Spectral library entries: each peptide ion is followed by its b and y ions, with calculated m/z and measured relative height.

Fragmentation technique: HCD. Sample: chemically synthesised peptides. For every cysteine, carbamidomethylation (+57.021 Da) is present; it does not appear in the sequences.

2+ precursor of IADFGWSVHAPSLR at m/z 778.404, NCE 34
(175.119,36) [y1]
(185.128,23) [b2]
(288.203,5) [y2]
(300.155,43) [b3]
(433.746,6) [y8++]
(472.288,83) [y4]
(526.785,5) [y9++]
(543.325,60) [y5]
(555.296,15) [y10++]
(628.830,26) [y11++]
(680.384,89) [y6]
(686.344,7) [y12++]
(690.325,4) [b6]
(721.862,8) [y13++]
(779.452,36) [y7]
(866.484,100) [y8]
(1052.564,35) [y9]
(1109.585,60) [y10]
(1256.653,20) [y11]
(1371.680,22) [y12]

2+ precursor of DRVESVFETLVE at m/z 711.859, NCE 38
(148.060,40) [y1]
(247.129,50) [y2]
(272.135,5) [b2]
(343.677,2) [b6++]
(371.204,2) [b3]
(417.211,5) [b7++]
(481.733,2) [b8++]
(500.246,15) [b4]
(532.256,6) [b9++]
(587.278,18) [b5]
(686.347,100) [b6]
(833.415,63) [b7]
(962.458,71) [b8]
(1063.505,60) [b9]
(1176.589,22) [b10]
(1275.658,1) [b11]

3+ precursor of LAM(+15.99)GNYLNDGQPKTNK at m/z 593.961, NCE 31
(147.113,38) [y1]
(185.128,48) [b2]
(261.156,12) [y2]
(294.179,19) [y5++]
(332.164,11) [b3]
(362.203,28) [y3]
(386.719,14) [y7++]
(501.254,27) [y9++]
(557.796,31) [y10++]
(587.351,100) [y5]
(639.328,37) [y11++]
(666.292,24) [b6]
(696.349,12) [y12++]
(724.860,92) [y13++]
(772.431,23) [y7]
(798.378,64) [y14++]
(833.896,44) [y15++]
(887.458,16) [y8]
(1001.501,39) [y9]
(1114.585,12) [y10]

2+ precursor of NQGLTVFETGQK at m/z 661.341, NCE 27
(147.113,5) [y1]
(243.109,100) [b2]
(275.171,2) [y2]
(300.130,57) [b3]
(332.193,11) [y3]
(404.714,1) [y7++]
(413.214,16) [b4]
(433.241,21) [y4]
(455.237,1) [y8++]
(511.779,1) [y9++]
(514.262,5) [b5]
(562.283,16) [y5]
(604.320,4) [y11++]
(613.330,2) [b6]
(709.352,52) [y6]
(760.399,1) [b7]
(808.420,28) [y7]
(889.441,1) [b8]
(909.468,65) [y8]
(990.489,1) [b9]
(1022.552,13) [y9]
(1079.573,77) [y10]
(1207.632,1) [y11]

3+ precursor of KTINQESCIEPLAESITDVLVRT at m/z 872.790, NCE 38
(276.167,39) [y2]
(375.235,19) [y3]
(488.319,23) [y4]
(587.388,92) [y5]
(650.814,21) [b11++]
(702.414,50) [y6]
(714.378,33) [b6]
(803.462,100) [y7]
(916.546,33) [y8]
(961.441,54) [b8]
(1003.578,55) [y9]
(1074.525,33) [b9]
(1132.621,44) [y10]
(1413.795,26) [y13]

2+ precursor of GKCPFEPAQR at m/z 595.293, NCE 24
(175.119,3) [y1]
(186.124,26) [b2]
(346.154,57) [b3]
(422.719,3) [y7++]
(443.207,1) [b4]
(471.267,19) [y4]
(502.735,70) [y8++]
(566.782,2) [y9++]
(590.276,1) [b5]
(600.310,4) [y5]
(719.318,9) [b6]
(747.378,4) [y6]
(844.431,100) [y7]
(1004.462,24) [y8]